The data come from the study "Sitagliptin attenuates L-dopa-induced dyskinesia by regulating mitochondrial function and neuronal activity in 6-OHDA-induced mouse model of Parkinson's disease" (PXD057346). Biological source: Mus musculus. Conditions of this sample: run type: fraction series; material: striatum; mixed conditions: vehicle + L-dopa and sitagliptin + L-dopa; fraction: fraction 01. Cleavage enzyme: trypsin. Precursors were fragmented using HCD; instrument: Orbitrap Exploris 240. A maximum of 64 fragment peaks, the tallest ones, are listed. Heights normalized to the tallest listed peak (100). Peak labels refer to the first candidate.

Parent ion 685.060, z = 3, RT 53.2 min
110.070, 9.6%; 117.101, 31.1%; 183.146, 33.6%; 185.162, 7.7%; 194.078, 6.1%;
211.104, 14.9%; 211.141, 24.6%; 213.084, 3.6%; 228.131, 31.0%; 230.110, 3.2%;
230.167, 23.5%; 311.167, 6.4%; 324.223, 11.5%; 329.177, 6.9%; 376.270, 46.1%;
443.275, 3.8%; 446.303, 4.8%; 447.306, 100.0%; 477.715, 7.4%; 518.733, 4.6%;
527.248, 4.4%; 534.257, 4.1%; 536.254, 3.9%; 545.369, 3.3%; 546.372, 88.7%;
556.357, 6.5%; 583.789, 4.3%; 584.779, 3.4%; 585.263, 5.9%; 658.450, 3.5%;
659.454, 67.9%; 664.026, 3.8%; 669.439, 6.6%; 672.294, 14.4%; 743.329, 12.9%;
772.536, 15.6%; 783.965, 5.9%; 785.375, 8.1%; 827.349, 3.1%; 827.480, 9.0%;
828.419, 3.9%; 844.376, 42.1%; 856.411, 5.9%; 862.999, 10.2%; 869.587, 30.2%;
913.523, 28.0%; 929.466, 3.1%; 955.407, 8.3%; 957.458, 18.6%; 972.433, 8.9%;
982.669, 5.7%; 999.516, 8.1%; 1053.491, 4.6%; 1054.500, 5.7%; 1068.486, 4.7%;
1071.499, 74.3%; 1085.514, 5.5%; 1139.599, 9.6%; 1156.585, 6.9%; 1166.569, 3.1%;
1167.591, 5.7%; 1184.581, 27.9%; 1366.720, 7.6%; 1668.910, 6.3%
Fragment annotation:
183.146 → int. LP-CO
211.104 → b2-NH3+
211.141 → int. LP
228.131 → b2+
230.110 → int. QT
230.167 → intact tag
311.167 → b3-H2O+
324.223 → int. LPI
329.177 → b3+
376.270 → y1+
447.306 → y2+
527.248 → b10-H2O++
536.254 → b10++
546.372 → y3+
583.789 → b11-H2O++
659.454 → y4+
772.536 → y5+
783.965 → y12++
827.480 → y13++
828.419 → b8+
862.999 → y14++
869.587 → y6+
913.523 → y15++
982.669 → y7+
1053.491 → b10-H2O+
1054.500 → b10-H2O+ 13C
1071.499 → b10+
1156.585 → a11+
1166.569 → b11-H2O+
1184.581 → b11+
Suggested sequence: VQTASGQRQDLPILVAK[TMT6plex] [99%]
Modifications: a TMT 6/10/11-plex tag on K17
Chemical formula: C87[13C]4H158N25[15N]O27
Calculated monoisotopic mass: 2052.1894 Da
Bond coverage: 12 of 16
Protein: Neurocan core protein (Ncan, P55066)
Protein positions: 80-96
Taxon: Mus musculus
Residues whose order the peaks leave open: V1-Q2, G6-R8, Q9-D10